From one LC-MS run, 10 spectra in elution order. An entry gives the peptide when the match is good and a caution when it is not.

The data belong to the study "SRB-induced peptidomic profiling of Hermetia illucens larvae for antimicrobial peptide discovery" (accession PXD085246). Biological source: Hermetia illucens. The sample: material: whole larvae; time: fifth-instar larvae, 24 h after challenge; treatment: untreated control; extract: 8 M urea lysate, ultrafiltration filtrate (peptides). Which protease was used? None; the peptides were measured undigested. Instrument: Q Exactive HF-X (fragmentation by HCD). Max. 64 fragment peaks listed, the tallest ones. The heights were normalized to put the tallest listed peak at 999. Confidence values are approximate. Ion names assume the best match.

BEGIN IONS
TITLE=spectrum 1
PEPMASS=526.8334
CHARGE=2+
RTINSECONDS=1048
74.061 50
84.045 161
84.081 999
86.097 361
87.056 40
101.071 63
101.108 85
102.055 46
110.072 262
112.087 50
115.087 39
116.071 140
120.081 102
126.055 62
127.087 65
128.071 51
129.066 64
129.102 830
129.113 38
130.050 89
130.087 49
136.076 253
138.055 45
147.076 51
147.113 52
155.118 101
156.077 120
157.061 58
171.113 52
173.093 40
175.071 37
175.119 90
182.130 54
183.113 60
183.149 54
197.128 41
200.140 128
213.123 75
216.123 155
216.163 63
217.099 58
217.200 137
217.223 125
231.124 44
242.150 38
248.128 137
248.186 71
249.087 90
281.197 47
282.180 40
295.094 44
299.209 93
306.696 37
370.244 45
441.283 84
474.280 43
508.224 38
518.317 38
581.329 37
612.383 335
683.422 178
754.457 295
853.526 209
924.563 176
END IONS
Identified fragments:
y1 +R 175.119
y6 612.383
y6 2+ 306.696
y7 +A 683.422
y8 +A 754.457
y9 +V 853.526
y10 +A 924.563
b2 +KA 200.140
b3 +V 299.209
b4 +A 370.244
b5 +A 441.283
b2-H2O 182.130
b2-NH3 183.113
b3-H2O 281.197
b3-NH3 282.180
a1 101.108
precursor-NH3 2+ 518.317
internal-AVA 242.150
immonium K-NH3 84.081
immonium R-NH3 112.087
immonium R 129.113
Interpretation: KAVAAPVVAAR
Estimated confidence: 0.99
Share of listed intensity explained: 41%
Backbone bonds with an ion: 6 of 10
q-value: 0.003
Observed mass: 1051.652 Da
Order not fixed by the main ion series: P6-A10

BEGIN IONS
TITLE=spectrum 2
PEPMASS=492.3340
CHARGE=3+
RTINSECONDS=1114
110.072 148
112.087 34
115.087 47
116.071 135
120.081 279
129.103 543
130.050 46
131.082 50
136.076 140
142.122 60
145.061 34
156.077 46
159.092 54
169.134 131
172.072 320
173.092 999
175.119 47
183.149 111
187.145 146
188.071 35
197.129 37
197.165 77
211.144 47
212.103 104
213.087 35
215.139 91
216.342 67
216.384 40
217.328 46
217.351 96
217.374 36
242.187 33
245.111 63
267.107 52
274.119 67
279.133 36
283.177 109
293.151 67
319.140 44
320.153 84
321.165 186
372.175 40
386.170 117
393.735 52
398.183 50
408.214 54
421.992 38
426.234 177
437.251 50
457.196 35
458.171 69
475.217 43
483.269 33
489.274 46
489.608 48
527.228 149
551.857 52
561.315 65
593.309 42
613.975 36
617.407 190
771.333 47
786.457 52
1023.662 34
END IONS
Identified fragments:
y9 1023.662
y11 2+ +PI 617.407
b2 +KI 242.187
immonium H 110.072
Interpretation: KIPITKLKKHGVL
Estimated confidence: 0.30
Observed mass: 1473.980 Da

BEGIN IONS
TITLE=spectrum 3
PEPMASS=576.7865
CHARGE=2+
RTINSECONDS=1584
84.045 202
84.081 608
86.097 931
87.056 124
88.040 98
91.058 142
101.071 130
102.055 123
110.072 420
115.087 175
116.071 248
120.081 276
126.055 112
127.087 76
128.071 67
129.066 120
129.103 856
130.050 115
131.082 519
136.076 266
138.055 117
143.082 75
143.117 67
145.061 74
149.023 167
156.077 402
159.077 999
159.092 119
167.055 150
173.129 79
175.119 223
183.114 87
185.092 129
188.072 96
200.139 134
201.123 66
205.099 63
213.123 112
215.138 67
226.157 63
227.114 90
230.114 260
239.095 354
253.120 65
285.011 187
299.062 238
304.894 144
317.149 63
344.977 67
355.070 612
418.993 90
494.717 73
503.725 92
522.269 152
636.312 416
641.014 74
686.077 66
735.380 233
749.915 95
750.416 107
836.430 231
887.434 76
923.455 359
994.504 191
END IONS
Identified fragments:
y1 +R 175.119
y4 +AFE 522.269
y5 +N 636.312
y6 +V 735.380
y7 +T 836.430
y8 +S 923.455
y9 +A 994.504
b2 +SA 159.077
b3 +A 230.114
b4 +S 317.149
a2 131.082
immonium E-H2O 84.045
immonium N 87.056
immonium E 102.055
immonium F 120.081
Interpretation: SAASTVNAFER
Estimated confidence: 0.99
Share of listed intensity explained: 33%
Backbone bonds with an ion: 7 of 10
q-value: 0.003
Observed mass: 1151.558 Da
Order not fixed by the main ion series: S1-A2, A8-E10

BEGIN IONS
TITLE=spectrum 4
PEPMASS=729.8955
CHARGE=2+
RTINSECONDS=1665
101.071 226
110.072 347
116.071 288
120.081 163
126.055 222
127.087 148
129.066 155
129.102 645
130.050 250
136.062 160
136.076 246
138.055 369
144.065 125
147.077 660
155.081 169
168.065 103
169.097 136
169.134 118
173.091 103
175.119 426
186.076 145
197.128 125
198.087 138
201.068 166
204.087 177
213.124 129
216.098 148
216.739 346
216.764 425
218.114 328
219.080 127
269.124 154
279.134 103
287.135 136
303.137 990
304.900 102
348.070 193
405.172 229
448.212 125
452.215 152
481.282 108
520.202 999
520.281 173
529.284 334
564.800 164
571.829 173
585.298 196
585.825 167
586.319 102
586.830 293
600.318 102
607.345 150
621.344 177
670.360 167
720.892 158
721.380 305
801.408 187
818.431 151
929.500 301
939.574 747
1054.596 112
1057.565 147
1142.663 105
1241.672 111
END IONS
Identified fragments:
y1 +Q 147.077
y2 +A 218.114
y10 2+ 586.830
b2 +AG 129.066
b3 +S 216.098
b4 +A 287.135
b7 +LNR 670.360
b8 +M 801.408
b9 +K 929.500
b10 +Q 1057.565
b10 2+ 529.284
b11 2+ +I 585.825
b12 +A 1241.672
b12 2+ 621.344
y1-NH3 130.050
b3-H2O 198.087
b4-H2O 269.124
b10-H2O 2+ 520.281
a2 101.071
precursor-H2O 2+ 720.892
precursor-NH3 2+ 721.380
Interpretation: AGSALNRMKQIAAQ
Estimated confidence: 0.99
Share of listed intensity explained: 31%
Backbone bonds with an ion: 10 of 13
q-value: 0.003
Observed mass: 1457.776 Da
Order not fixed by the main ion series: A1-G2, L5-R7

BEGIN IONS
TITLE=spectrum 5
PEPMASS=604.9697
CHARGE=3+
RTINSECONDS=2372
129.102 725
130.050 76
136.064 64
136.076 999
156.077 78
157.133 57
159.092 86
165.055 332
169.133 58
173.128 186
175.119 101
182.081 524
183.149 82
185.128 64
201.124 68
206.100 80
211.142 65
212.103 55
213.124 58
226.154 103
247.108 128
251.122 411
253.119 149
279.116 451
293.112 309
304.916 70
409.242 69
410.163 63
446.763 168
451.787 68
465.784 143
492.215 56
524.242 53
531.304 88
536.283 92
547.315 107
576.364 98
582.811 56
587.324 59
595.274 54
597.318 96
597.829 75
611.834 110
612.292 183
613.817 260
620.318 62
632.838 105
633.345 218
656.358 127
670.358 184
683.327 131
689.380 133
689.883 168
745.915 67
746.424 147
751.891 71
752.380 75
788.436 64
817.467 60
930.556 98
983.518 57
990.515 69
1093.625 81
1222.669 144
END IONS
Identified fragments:
y1 +Y 182.081
b2 +MF 279.116
b10 2+ 613.817
b11 2+ +I 670.358
b12 2+ +Y 751.891
y2-H2O 293.112
a2 251.122
immonium Y 136.076
Interpretation: MFMPKQHRVAIYEY
Estimated confidence: 0.90
Share of listed intensity explained: 34%
Backbone bonds with an ion: 5 of 13
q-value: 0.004
Observed mass: 1811.887 Da
Order not fixed by the main ion series: M1-F2, M3-A10

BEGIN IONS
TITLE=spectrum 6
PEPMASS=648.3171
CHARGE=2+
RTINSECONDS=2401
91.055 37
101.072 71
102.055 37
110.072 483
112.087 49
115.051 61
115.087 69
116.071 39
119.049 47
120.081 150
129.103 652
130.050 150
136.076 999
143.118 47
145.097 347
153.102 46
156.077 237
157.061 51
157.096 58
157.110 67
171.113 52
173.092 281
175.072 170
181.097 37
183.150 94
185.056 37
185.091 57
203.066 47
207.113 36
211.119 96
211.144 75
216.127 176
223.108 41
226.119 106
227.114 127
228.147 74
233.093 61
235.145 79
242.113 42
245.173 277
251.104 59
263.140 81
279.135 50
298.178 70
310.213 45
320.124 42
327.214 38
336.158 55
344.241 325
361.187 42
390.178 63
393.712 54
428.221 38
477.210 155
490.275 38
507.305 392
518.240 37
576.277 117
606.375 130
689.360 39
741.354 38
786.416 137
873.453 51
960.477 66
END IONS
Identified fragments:
y1 +H 156.077
y2 +A 227.114
y3 +Y 390.178
y4 +S 477.210
y5 +V 576.277
y6 +I 689.360
y7 +P 786.416
y7 2+ 393.712
y8 +S 873.453
y9 +S 960.477
b3 +TSF 336.158
y8-H2O 2+ 428.221
internal-SPI 298.178
internal-PIV 310.213
immonium H 110.072
immonium F 120.081
immonium Y 136.076
Interpretation: TSFSSPIVSYAH
Estimated confidence: 0.99
Share of listed intensity explained: 37%
Backbone bonds with an ion: 9 of 11
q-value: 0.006
Observed mass: 1294.620 Da
Order not fixed by the main ion series: T1-F3

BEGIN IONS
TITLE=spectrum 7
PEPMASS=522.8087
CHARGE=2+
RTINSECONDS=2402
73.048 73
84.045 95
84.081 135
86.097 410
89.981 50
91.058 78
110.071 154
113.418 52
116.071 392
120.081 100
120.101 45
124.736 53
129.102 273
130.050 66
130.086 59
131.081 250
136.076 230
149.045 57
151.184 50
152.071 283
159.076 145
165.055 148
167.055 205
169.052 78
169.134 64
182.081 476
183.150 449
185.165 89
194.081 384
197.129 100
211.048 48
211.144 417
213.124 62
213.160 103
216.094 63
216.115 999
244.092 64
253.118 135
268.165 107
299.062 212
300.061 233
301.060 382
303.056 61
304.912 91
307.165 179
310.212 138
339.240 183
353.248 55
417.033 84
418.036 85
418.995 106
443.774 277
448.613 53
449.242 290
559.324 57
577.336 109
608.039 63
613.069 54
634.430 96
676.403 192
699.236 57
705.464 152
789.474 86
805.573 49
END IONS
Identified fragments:
y1 +Y 182.081
y2 +A 253.118
y4 +PV 449.242
y5 +K 577.336
y6 +V 676.403
y8 2+ +PI 443.774
b2 +SA 159.076
a2 131.081
internal-PVA 268.165
internal-PIV 310.212
internal-PIVKPV 634.430
immonium K-NH3 84.081
immonium L/I 86.097
immonium Y 136.076
Interpretation: SAPIVKPVAY
Estimated confidence: 0.99
Share of listed intensity explained: 29%
Backbone bonds with an ion: 6 of 9
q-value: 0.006
Observed mass: 1043.603 Da
Order not fixed by the main ion series: S1-A2, P3-I4, P7-V8

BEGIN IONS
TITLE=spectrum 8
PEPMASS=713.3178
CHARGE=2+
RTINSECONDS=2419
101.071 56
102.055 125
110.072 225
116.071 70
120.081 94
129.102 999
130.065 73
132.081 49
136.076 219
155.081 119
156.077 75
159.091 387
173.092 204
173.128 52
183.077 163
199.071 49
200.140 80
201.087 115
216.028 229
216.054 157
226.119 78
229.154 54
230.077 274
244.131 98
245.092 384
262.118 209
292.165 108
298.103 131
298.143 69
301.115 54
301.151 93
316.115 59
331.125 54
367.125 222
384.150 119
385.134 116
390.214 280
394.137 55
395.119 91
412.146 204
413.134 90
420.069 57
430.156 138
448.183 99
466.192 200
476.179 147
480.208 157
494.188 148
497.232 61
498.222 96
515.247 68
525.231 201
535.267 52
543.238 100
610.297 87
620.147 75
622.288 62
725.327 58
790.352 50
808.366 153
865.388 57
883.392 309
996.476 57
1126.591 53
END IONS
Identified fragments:
y2 +WG 262.118
y3 +K 390.214
y5 +GY 610.297
y6 +D 725.327
y8 +GT 883.392
y9 +I 996.476
b2 +EA 201.087
b3 +D 316.115
b4 +N 430.156
b5 +I 543.238
y4-H2O 535.267
y7-H2O 808.366
y8-H2O 865.388
b2-H2O 183.077
b3-H2O 298.103
b4-H2O 412.146
b4-NH3 413.134
b5-H2O 525.231
a1 102.055
a2 173.092
a5 515.247
internal-ADN 301.115
internal-GTDG 331.125
immonium Y 136.076
immonium W 159.091
Interpretation: EADNIGTDGYKWG
Estimated confidence: 0.99
Share of listed intensity explained: 40%
Backbone bonds with an ion: 8 of 12
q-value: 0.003
Observed mass: 1424.621 Da
Order not fixed by the main ion series: E1-A2, G6-T7, G9-Y10, W12-G13

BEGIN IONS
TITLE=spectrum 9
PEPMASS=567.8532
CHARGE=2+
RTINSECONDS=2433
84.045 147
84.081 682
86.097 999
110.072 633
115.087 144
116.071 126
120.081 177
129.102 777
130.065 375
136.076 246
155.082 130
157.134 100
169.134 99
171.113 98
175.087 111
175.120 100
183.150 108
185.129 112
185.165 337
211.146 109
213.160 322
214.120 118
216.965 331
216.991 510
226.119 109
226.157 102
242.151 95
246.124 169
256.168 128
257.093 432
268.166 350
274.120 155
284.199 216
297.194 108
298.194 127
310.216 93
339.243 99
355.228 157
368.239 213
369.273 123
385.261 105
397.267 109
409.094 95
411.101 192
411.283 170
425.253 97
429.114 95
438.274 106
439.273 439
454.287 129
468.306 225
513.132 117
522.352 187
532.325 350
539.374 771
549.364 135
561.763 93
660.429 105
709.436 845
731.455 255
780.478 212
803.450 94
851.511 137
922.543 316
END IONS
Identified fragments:
y1 +R 175.120
y7 709.436
y8 +A 780.478
y9 +A 851.511
y10 +A 922.543
b2 +LV 213.160
b3 +A 284.199
b4 +A 355.228
y4-NH3 425.253
a2 185.165
internal-AAA 214.120
internal-VAA 242.151
internal-APV 268.166
immonium L/I 86.097
Interpretation: LVAAAPVAPVAR
Estimated confidence: 0.90
Share of listed intensity explained: 29%
Backbone bonds with an ion: 5 of 11
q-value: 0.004
Observed mass: 1133.692 Da
Order not fixed by the main ion series: L1-V2, P6-A11

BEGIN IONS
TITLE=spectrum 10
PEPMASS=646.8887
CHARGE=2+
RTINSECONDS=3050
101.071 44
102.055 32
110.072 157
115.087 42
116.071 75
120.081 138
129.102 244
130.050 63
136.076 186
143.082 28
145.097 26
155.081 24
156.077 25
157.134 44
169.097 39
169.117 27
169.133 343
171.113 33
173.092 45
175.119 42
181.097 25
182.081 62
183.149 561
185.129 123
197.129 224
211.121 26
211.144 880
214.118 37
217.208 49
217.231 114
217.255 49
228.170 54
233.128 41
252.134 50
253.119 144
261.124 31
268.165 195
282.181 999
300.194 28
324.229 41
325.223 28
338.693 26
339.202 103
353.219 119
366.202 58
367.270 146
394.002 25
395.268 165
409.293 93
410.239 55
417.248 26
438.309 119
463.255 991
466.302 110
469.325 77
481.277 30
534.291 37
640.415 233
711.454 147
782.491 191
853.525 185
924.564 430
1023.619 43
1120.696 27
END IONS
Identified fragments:
y1 +R 175.119
y6 640.415
y7 +A 711.454
y8 +A 782.491
y9 +A 853.525
y10 +A 924.564
y12 +PV 1120.696
b2 +AT 173.092
b2-H2O 155.081
b3-H2O 252.134
a2 145.097
Interpretation: ATPVAAAAPIIAAR
Estimated confidence: 0.99
Share of listed intensity explained: 16%
Backbone bonds with an ion: 7 of 13
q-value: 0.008
Observed mass: 1291.763 Da
Order not fixed by the main ion series: A1-T2, P3-V4, P9-A13